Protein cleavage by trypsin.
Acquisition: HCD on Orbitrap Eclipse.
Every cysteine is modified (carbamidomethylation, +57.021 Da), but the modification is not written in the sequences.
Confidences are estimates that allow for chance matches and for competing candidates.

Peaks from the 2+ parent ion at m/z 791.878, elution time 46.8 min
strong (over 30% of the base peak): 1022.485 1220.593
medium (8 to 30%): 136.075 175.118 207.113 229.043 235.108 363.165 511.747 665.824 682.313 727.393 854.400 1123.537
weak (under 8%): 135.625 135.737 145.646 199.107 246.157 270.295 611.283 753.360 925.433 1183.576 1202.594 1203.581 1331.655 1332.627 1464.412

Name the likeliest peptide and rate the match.
YAQPTPATAAAYSDR
Assignment confidence: near certain, 99%

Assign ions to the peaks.
| m/z | ion |
|---|---|
| 136.075 | imm. Y |
| 175.118 | y1 |
| 199.107 | PT internal |
| 207.113 | a2 |
| 235.108 | b2 |
| 363.165 | b3 |
| 511.747 | y10^2+ |
| 611.283 | y5 |
| 665.824 | y13-18^2+ |
| 682.313 | y6 |
| 753.360 | y7 |
| 854.400 | y8 |
| 925.433 | y9 |
| 1022.485 | y10 |
| 1123.537 | y11 |
| 1202.594 | y12-18 |
| 1203.581 | y12-17 |
| 1220.593 | y12 |